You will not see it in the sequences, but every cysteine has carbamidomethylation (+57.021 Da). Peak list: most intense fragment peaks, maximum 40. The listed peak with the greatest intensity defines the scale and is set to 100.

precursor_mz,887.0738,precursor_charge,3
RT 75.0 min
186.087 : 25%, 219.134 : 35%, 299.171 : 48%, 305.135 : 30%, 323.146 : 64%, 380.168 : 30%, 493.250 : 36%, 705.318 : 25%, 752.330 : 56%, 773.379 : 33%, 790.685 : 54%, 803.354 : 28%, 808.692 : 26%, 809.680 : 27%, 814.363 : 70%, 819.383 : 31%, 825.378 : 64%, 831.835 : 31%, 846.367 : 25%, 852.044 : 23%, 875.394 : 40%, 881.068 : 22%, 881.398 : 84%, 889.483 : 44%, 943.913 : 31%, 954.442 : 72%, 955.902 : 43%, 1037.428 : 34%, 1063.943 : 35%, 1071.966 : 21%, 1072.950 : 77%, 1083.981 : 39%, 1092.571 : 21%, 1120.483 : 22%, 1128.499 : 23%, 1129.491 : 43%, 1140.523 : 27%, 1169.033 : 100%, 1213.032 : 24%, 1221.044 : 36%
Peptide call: no peptide assigned

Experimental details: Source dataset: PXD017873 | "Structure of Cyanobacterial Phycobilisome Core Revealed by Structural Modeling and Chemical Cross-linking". The sample comes from Synechocystis sp. PCC 6803 substr. GT-S. Sample details: treatment: BS3 chemical cross-linking. Peptides were generated by digestion with trypsin. Which instrument? Q Exactive HF.